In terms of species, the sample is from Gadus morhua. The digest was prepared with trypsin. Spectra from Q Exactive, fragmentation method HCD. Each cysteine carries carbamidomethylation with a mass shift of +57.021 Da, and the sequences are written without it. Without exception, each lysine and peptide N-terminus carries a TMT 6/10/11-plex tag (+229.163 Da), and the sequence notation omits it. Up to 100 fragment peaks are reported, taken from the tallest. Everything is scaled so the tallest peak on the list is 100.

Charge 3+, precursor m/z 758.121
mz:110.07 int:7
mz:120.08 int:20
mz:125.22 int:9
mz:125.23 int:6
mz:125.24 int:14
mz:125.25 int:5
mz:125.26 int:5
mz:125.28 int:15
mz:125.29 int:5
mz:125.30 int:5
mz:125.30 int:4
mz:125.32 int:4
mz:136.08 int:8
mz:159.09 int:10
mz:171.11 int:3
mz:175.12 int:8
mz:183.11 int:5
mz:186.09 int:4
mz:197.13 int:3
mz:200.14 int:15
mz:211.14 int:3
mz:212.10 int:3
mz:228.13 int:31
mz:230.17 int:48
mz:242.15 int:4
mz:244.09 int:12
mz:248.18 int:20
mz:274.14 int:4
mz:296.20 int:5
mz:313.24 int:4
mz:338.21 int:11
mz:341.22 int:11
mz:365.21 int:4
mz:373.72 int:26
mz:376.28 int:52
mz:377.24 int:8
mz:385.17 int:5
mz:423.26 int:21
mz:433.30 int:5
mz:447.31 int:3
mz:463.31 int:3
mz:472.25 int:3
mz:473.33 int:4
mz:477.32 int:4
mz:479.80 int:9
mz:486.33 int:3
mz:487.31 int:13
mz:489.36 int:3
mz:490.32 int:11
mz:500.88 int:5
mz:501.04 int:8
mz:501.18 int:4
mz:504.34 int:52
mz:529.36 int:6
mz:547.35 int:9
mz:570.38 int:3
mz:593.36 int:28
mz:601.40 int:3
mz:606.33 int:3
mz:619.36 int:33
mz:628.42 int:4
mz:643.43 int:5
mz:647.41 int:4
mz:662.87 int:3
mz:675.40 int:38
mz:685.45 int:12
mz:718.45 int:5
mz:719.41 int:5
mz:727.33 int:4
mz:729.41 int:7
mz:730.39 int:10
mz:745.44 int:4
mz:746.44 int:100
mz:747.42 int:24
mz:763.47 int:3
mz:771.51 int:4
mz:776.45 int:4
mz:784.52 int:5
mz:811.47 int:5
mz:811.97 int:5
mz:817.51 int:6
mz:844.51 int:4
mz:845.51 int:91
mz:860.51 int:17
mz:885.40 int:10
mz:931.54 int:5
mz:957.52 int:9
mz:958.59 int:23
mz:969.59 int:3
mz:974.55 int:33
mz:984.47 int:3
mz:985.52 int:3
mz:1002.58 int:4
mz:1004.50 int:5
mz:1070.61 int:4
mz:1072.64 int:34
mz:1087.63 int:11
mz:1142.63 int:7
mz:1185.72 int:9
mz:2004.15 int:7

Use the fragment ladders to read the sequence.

The precursor ion at m/z 758.121 carries charge 3+, so its neutral mass is 2271.341 Da.

The y ladder begins at 19.018 (water plus a proton) and is read from the C-terminus:
y1 376.28: +357.26 = K(+229.16)
y2 504.34: +128.06 = Q
y3 619.36: +115.02 = D
y4 747.42: +128.06 = Q
y5 860.51: +113.09 = L/I
y6 974.55: +114.04 = N
y7 1087.63: +113.08 = L/I
Intact peptide (MH+) less the final y ion: 1184.72 = an open gap

Stepping through the b ions from the N-terminus, beginning from a proton (1.007):
b1 377.24: +376.23 = F with the terminal +229.16
b2 490.32: +113.08 = L/I
b3 547.35: +57.03 = G
b4 675.40: +128.05 = Q
b5 746.44: +71.04 = A
b6 845.51: +99.07 = V
b7 958.59: +113.08 = L/I
b8 1072.64: +114.05 = N
b9 1185.72: +113.08 = L/I

The peptide assignment is FLGQAVINLLNLQDQK, for which the calculated mass is 2271.336 Da. The mass differences alone cannot distinguish L from I.

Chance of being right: 0.99
Fragment matches: immonium F (120.08), internal LG (171.11), internal GQ (186.09), internal IN-CO (200.14), internal IN (228.13), cleaved tag (230.17), internal LQ (242.15), internal QD (244.09), internal INL (341.22), y4-H2O 2+ (365.21), y1 (376.28), b1 (377.24), y2-H2O (486.33), y2-NH3 (487.31), b2 (490.32), y2 (504.34), b3 (547.35), y3 (619.36), a4 (647.41), b4 (675.40), a5 (718.45), b5-NH3 (729.41), y4-NH3 (730.39), b5 (746.44), y4 (747.42), a6 (817.51), b6 (845.51), y5 (860.51), y6-NH3 (957.52), b7 (958.59), y6 (974.55), y7-NH3 (1070.61), b8 (1072.64), y7 (1087.63), b9 (1185.72)